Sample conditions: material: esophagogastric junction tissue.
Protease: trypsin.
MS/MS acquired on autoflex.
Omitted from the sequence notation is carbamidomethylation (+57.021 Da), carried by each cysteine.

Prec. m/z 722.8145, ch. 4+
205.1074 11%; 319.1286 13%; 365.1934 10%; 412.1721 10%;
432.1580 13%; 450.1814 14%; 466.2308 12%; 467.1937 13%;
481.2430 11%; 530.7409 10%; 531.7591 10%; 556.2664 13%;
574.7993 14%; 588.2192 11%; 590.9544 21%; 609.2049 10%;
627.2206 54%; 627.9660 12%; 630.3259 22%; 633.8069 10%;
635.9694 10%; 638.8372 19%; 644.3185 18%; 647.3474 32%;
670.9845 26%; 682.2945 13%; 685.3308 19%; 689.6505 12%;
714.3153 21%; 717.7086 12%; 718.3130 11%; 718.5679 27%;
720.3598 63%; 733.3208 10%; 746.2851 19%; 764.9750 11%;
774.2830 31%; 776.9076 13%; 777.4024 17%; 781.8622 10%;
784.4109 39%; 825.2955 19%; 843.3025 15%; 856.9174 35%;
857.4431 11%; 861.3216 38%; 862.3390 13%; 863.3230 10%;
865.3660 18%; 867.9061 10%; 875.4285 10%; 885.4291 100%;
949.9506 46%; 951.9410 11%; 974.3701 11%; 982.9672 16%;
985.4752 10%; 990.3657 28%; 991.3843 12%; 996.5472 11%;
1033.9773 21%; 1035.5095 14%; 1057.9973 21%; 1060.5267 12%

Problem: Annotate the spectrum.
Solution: internal LNH (365.1934) | b4 (467.1937) | y9^2 (574.7993) | b5-H2O (609.2049) | b5 (627.2206) | y5-NH3 (630.3259) | y10^2 (638.8372) | y5 (647.3474) | parent-H2O^4 (718.3130) | parent-NH3^4 (718.5679) | y11^2 (720.3598) | a6 (746.2851) | b6 (774.2830) | y12^2 (776.9076) | y12^2+i (777.4024) | y6 (784.4109) | b7-H2O (843.3025) | y13^2 (856.9174) | b7 (861.3216) | b14-NH3^2 (862.3390) | y14^2 (885.4291) | y15^2 (949.9506) | b8 (990.3657) | y8 (1035.5095) | y17^2 (1057.9973)

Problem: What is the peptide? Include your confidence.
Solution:
1) EHEACFSEEGCLYQLNHHMEVLR [99%]

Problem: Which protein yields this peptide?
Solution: Nesprin-2 (SYNE2, Q8WXH0), residues 978 to 1000.

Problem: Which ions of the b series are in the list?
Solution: b4, b5, b6, b7 and b8.

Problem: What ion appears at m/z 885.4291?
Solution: Assignment for m/z 885.4291: y14^2, i.e. the last 14 residues (GCLYQLNHHMEVLR), charge 2+.